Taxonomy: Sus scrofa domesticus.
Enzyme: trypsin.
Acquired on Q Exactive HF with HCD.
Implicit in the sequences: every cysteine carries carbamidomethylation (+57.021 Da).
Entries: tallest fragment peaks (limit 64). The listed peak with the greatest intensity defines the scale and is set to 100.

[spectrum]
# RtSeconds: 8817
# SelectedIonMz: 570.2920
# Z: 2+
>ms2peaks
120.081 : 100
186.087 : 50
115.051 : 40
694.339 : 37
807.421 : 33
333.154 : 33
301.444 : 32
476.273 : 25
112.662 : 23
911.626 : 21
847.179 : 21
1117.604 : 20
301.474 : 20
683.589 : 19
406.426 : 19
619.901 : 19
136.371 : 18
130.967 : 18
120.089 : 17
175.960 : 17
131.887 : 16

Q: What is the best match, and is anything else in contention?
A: [+43.0058]-AAFLSMTDIK (confidence 85%); alternatively another sequence or form (confidence 15%)

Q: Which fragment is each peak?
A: 476.27: y4; 694.34: y6; 807.42: y7; 115.05: b1; 186.09: b2; 333.15: b3; 120.08: immonium F

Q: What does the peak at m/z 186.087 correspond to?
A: The annotation at m/z 186.087 is b2, which stands for the first 2 residues (AA), charge 1+.

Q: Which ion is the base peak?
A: At m/z 120.081 the ion is immonium F, which denotes the immonium ion of phenylalanine.